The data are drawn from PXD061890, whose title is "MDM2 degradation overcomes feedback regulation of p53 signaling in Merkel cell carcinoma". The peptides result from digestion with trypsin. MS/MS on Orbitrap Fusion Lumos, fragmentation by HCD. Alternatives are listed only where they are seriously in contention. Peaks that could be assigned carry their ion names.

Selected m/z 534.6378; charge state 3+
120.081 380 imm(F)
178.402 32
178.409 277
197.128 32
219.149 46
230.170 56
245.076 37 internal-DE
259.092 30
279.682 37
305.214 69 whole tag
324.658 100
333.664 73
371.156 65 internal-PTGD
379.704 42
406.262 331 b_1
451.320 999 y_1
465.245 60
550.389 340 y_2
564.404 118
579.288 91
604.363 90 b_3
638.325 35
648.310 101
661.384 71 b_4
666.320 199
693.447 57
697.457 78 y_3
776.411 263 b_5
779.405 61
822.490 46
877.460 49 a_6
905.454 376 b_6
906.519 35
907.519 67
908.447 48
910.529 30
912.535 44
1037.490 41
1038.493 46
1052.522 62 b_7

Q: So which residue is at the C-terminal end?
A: K, lysine.

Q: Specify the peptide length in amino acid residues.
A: Its length is 9 residues.

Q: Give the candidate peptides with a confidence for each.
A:
- (tmtpro)-TPTGDEFVK(tmtpro) - very likely, 95%

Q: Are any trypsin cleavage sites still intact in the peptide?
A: It has none.